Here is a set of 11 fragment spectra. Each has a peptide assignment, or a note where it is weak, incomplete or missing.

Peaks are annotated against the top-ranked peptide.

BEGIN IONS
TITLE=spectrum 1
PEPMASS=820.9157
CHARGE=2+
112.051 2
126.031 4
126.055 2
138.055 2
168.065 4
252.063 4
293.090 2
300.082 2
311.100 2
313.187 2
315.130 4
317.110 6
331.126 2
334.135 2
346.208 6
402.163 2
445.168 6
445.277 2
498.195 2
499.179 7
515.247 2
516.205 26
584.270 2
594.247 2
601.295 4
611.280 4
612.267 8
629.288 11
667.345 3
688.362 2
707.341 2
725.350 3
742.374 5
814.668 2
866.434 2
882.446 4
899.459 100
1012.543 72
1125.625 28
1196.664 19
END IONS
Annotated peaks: {"346.208": "y3 +AQK", "445.277": "y4 +V", "688.362": "y6 +NE", "899.459": "y8 +PN", "1012.543": "y9 +L", "1125.625": "y10 +I", "1196.664": "y11 +A", "317.110": "b3 +NSD", "445.168": "b4 +Q", "516.205": "b5 +A", "629.288": "b6 +I", "742.374": "b7 +L", "300.082": "b3-NH3", "498.195": "b5-H2O", "499.179": "b5-NH3", "611.280": "b6-H2O", "612.267": "b6-NH3", "725.350": "b7-NH3", "601.295": "a6", "313.187": "int. QAI", "315.130": "int. DQA", "331.126": "int. SDQ", "402.163": "int. SDQA"}
Peptide candidates:
- NSDQAILPNNEVAQK (0.99)
Formula: C68H113N21O26
Protein match: Uncharacterized protein (A0A913XA20)
Protein positions: 370-384
Precursor neutral mass: 1639.817 Da

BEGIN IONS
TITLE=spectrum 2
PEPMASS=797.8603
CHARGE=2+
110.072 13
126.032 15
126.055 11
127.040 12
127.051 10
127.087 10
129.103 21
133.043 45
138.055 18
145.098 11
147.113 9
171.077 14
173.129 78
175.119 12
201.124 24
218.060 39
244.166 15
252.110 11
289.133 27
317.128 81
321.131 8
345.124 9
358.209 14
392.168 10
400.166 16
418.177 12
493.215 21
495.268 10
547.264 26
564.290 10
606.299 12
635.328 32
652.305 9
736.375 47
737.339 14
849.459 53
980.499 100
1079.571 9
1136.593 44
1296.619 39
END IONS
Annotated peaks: {"147.113": "y1 +K", "244.166": "y2 +P", "358.209": "y3 +N", "495.268": "y4 +H", "201.124": "b2 +TV", "418.177": "b4 +C(cam)G", "129.103": "y1-H2O", "564.290": "y5-H3PO4", "635.328": "y6-H3PO4", "736.375": "y7-H3PO4", "849.459": "y8-H3PO4", "980.499": "y9-H3PO4", "1079.571": "y10-H3PO4", "1136.593": "y11-H3PO4", "1296.619": "y12-H3PO4", "400.166": "b4-H2O", "173.129": "a2", "218.060": "int. C(cam)G", "252.110": "int. HN", "317.128": "int. VC(cam)G", "110.072": "H immonium", "133.043": "C(cam) immonium"}
Peptide candidates:
- TVC(cam)GVMITAS(ph)HNPK (0.98)
Formula: C63H108N19O23PS2
Protein match: Phosphoglucomutase (A0A913XJ30)
Protein positions: 162-175
Precursor neutral mass: 1593.706 Da

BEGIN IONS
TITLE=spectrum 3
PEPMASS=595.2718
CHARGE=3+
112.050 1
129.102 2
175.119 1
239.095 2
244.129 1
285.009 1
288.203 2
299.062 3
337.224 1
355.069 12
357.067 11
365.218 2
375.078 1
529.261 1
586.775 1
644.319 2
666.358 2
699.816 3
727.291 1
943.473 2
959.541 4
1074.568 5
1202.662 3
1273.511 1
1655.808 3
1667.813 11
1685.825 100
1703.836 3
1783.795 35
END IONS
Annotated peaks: {"175.119": "y1 +R", "288.203": "y2 +L", "529.261": "y8²⁺", "586.775": "y9²⁺ +D", "727.291": "b6", "959.541": "y8-H3PO4", "1074.568": "y9-H3PO4", "1202.662": "y10-H3PO4", "666.358": "y11-H3PO4²⁺", "699.816": "b12-H3PO4²⁺", "1783.795": "precursor"}
Peptide candidates:
- (pyro)-QNEEKDVYRPSS(ph)LR (0.50)
- (pyro)-QNEEKDVYRPS(ph)SLR (0.40)
Positional isomers that this scan does not fully resolve.
Precursor neutral mass: 1782.794 Da

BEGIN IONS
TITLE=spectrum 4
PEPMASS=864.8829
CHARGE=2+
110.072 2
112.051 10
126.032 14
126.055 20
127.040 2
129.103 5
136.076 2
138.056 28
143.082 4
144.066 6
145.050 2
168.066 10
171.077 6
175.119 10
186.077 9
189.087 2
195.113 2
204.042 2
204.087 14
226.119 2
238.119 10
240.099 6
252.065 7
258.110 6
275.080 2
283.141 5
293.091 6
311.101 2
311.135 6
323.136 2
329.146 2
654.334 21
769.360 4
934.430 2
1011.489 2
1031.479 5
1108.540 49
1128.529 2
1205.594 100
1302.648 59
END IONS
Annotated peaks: {"175.119": "y1 +R", "654.334": "y5", "769.360": "y6 +D", "1011.489": "y8 +EL", "1108.540": "y9 +P", "1205.594": "y10 +P", "1302.648": "y11 +P", "189.087": "b2 +ST", "171.077": "b2-H2O", "258.110": "b3-H3PO4", "329.146": "b4-H3PO4", "195.113": "int. PP", "110.072": "H immonium"}
Peptide candidates:
- STS(ph)APPPELDHNLDR (0.65)
- S(ph)TSAPPPELDHNLDR (0.25)
- ST(ph)SAPPPELDHNLDR (0.10)
Positional isomers that this scan does not fully resolve.
Precursor neutral mass: 1727.751 Da

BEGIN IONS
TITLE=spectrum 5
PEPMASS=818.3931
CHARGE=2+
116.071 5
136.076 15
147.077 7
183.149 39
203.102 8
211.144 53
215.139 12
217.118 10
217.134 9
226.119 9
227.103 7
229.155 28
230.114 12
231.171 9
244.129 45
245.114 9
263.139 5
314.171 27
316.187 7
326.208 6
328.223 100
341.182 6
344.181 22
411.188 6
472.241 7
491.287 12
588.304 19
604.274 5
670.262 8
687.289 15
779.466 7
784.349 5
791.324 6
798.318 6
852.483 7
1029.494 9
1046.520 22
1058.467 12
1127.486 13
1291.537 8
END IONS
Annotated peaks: {"231.171": "y2 +LV", "328.223": "y3 +P", "491.287": "y4 +Y", "687.289": "b6", "1058.467": "b10", "670.262": "b6-NH3", "1127.486": "b11-H2O", "1291.537": "b12-NH3", "136.076": "Y immonium"}
Peptide candidates:
- NNQC(cam)GIATQASYPLV (0.90)
Formula: C69H110N20O24S
Protein match: Cathepsin L (A0A913XHW7)
Protein positions: 311-325
Precursor neutral mass: 1634.772 Da

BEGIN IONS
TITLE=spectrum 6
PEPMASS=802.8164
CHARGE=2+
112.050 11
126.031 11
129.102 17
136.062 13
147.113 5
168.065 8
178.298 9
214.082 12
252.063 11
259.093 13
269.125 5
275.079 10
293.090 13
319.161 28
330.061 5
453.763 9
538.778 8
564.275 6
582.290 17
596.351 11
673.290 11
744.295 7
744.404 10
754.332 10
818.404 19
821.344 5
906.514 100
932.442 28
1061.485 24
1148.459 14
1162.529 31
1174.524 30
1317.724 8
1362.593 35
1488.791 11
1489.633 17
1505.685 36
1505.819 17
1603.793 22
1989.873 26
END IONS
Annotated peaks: {"147.113": "y1 +K", "319.161": "y3 +GD", "818.404": "y8", "932.442": "y9 +N", "1061.485": "y10 +E", "1162.529": "y11 +T", "129.102": "y1-H2O", "1362.593": "y13-H3PO4", "214.082": "b3-H3PO4"}
Peptide candidates:
- SGS(ph)MTENGTNNIGDK (0.70)
- S(ph)GSMTENGTNNIGDK (0.25)
Positional isomers that this scan does not fully resolve.
Protein match: Uncharacterized protein (A0A913YEF8)
Protein positions: 238-252
Precursor neutral mass: 1603.618 Da

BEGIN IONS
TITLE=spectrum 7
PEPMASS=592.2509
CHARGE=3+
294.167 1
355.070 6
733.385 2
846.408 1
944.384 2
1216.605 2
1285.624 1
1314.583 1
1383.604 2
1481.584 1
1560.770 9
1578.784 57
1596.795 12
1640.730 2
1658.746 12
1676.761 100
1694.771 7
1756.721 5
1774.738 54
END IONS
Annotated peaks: {"733.385": "y7", "1314.583": "y12", "1481.584": "y13 +S(ph)", "294.167": "b2 +RH", "1216.605": "y12-H3PO4", "1383.604": "y13-H3PO4", "944.384": "b8-H3PO4", "1774.738": "precursor"}
Peptide candidates:
- RHS(ph)S(ph)NRGSTGSEIAR (0.30)
- RHS(ph)SNRGS(ph)TGSEIAR (0.25)
Positional isomers that this scan does not fully resolve.
Precursor neutral mass: 1773.731 Da

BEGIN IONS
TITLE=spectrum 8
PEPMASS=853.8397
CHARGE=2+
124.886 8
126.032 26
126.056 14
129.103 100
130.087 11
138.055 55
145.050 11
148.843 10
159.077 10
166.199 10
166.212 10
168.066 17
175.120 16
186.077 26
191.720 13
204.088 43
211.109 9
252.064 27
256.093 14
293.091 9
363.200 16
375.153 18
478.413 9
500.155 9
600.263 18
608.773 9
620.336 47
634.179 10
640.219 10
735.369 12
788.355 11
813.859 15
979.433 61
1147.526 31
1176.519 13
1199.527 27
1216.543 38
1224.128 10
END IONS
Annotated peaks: {"175.120": "y1 +R", "363.200": "y3 +TS", "620.336": "y5 +KE", "735.369": "y6 +D", "979.433": "y8 +DE", "159.077": "b2 +AS", "375.153": "b4 +DT", "1147.526": "y10-H3PO4", "256.093": "b3-H2O"}
Peptide candidates:
- ASDTSS(ph)VDEDKETSR (0.80)
- ASDTS(ph)SVDEDKETSR (0.20)
Positional isomers that this scan does not fully resolve.
Precursor neutral mass: 1705.665 Da

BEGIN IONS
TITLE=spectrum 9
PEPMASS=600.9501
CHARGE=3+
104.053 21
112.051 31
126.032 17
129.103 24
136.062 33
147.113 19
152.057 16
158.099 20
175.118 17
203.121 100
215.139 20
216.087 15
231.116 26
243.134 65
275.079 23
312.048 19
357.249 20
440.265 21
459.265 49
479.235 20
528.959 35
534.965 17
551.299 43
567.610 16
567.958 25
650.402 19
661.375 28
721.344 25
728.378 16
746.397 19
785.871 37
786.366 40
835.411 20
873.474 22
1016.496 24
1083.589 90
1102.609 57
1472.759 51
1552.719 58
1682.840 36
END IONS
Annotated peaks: {"147.113": "y1 +K", "357.249": "y3 +PL", "873.474": "y8", "721.344": "y13²⁺", "785.871": "y14²⁺ +E", "231.116": "b2 +MV", "129.103": "y1-H2O", "1472.759": "y14-H3PO4", "1552.719": "y14-H2O", "203.121": "a2", "104.053": "M immonium", "786.366": "y14²⁺ isotope"}
Peptide candidates:
- MVESGRTS(ph)PQGSFPLK (0.75)
- MVES(ph)GRTSPQGSFPLK (0.05)
Positional isomers that this scan does not fully resolve.
Precursor neutral mass: 1799.828 Da

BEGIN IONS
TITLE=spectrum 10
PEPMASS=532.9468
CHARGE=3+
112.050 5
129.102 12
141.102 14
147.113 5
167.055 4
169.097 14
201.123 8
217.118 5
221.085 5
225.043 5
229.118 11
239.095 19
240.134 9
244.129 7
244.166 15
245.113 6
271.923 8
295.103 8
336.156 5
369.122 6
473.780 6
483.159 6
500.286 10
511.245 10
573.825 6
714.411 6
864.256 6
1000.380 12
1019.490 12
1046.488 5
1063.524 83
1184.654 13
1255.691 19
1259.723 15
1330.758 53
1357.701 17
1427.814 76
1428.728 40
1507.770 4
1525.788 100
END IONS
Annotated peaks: {"147.113": "y1 +K", "244.166": "y2 +P", "1357.701": "y11", "1428.728": "y12 +A", "1525.788": "y13 +P", "169.097": "b2 +AP", "240.134": "b3 +A", "129.102": "y1-H2O", "573.825": "y10-H3PO4²⁺", "1259.723": "y11-H3PO4", "1330.758": "y12-H3PO4", "1427.814": "y13-H3PO4", "1507.770": "y13-H2O", "714.411": "y13-H3PO4²⁺", "1255.691": "b12-H3PO4", "141.102": "a2", "500.286": "precursor-H3PO4³⁺"}
Peptide candidates:
- APALQTHTRPLS(ph)PK (0.65)
- APALQT(ph)HTRPLSPK (0.20)
- APALQTHT(ph)RPLSPK (0.05)
Positional isomers that this scan does not fully resolve.
Precursor neutral mass: 1595.819 Da

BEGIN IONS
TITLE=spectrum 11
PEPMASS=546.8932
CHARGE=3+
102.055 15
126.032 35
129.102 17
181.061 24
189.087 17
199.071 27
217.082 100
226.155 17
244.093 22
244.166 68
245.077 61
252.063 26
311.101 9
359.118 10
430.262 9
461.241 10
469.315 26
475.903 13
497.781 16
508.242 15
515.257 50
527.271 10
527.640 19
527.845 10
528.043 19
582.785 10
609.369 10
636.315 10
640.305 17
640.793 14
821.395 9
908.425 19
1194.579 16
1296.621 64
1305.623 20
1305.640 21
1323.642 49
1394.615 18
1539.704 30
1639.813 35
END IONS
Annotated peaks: {"244.166": "y2 +PK", "469.315": "y4 +PK", "636.315": "y5 +S(ph)", "821.395": "y7 +NA", "908.425": "y8 +S", "1394.615": "y12", "245.077": "b2 +DE", "359.118": "b3 +N", "129.102": "y1-H2O", "226.155": "y2-H2O", "609.369": "y6-H3PO4", "527.271": "y10-H3PO4²⁺", "1296.621": "y12-H3PO4", "217.082": "a2", "244.093": "int. EN", "102.055": "E immonium"}
Peptide candidates:
- DENEDQSNAS(ph)PKPK (0.99)
Formula: C62H100N19O31P
Protein match: Uncharacterized protein (A0A913YIW3)
Protein positions: 1292-1305
Precursor neutral mass: 1637.658 Da

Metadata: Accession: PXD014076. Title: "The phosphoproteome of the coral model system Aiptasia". The sample is from Exaiptasia diaphana. Proteins were cut into peptides with trypsin. The peak lists were processed by MaxQuant, which moves fragments of known charge to their 1+ m/z.